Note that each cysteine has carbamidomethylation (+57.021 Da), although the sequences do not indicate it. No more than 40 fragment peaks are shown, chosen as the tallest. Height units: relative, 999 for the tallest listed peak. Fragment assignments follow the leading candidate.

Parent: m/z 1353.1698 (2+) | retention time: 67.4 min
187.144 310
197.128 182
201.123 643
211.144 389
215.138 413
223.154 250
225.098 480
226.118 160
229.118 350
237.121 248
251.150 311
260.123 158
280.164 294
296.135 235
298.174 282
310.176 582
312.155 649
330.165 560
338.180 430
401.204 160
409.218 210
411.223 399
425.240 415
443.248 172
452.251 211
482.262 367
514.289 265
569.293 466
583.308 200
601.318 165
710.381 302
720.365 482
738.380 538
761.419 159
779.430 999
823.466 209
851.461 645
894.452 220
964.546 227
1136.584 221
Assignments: IT-CO internal at 187.144, IT-H2O internal at 197.128, a2 at 201.123, PL internal at 211.144, IT internal at 215.138, HL-CO internal at 223.154, SH internal at 225.098, b2 at 229.118, HL internal at 251.150, SAT internal at 260.123, PLS-H2O internal at 280.164, ASH internal at 296.135, PLS internal at 298.174, y2 at 310.176, b3-H2O at 312.155, b3 at 330.165, SHL internal at 338.180, ATID internal at 401.204, LASH internal at 409.218, y3 at 411.223, b4-H2O at 425.240, b4 at 443.248, y4 at 482.262, b5 at 514.289, y5 at 569.293, b6-H2O at 583.308, b6 at 601.318, a7 at 710.381, b7-H2O at 720.365, b7 at 738.380, y7-H2O at 761.419, y7 at 779.430, a8 at 823.466, b8 at 851.461, y8 at 894.452, b9 at 964.546, b11 at 1136.584
Sequence: DITLASHLIGDMSGATIDDPLSATYK
Posterior probability: 99%
Elemental formula: C117H189N29O42S; Calculated monoisotopic mass: 2704.3266 Da; Mass error: -0.6 ppm; Intensity explained: 96%; Bond coverage: 15 of 25; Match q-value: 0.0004; Residues whose order the peaks leave open: D1-I2, G10-D11, M12-D18, P20-L21, Y25-K26

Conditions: Peptides were generated by digestion with trypsin. Method used for fragmentation: HCD.